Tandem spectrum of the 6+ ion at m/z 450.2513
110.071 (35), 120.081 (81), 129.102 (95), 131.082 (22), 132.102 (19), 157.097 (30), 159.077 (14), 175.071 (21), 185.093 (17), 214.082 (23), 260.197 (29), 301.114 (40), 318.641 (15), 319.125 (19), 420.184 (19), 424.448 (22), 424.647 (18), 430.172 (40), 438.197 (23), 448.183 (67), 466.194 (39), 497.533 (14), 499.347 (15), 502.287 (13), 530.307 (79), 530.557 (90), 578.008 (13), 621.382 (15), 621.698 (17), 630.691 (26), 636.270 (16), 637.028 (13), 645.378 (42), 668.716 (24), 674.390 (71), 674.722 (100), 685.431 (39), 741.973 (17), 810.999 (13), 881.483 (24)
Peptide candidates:
1) SSGSFLPSANEHLKEDLNLRLKKL (very high)
Modified residues: none
Calculated mass: 2695.4657 Da
Precursor mass error: -0.6 ppm
Explained intensity: 61%
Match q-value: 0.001
From protein: Glutaredoxin-3 (GLRX3, O76003)
Position in protein: 117-140
Precursor neutral mass: 2695.464 Da
Stretches of unproven order: G3-S4, L6-P7, N10-H12, E15-D16, L17-K22
Annotated peaks:
132.102 y1
260.197 y2
499.347 y8²⁺
621.382 y10²⁺
685.431 y11²⁺
741.973 y12²⁺
621.698 y15³⁺
645.378 y16³⁺
674.390 y17³⁺
175.071 b2
319.125 b4
466.194 b5
214.082 b3-H2O
301.114 b4-H2O
448.183 b5-H2O
438.197 a5
131.082 int(SA-CO)
157.097 int(PS-CO)
159.077 int(SA)
185.093 int(PS)
636.270 int(PSANEH)
110.071 imm. H
120.081 imm. F
674.722 y17³⁺+i

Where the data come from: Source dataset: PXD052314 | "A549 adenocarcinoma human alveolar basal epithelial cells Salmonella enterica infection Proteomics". The study covers Escherichia coli and Homo sapiens. Conditions of this sample: strain: A549; material: cells. Enzyme: none (no digestion step). Instrument: Orbitrap Exploris 480; fragmentation: HCD.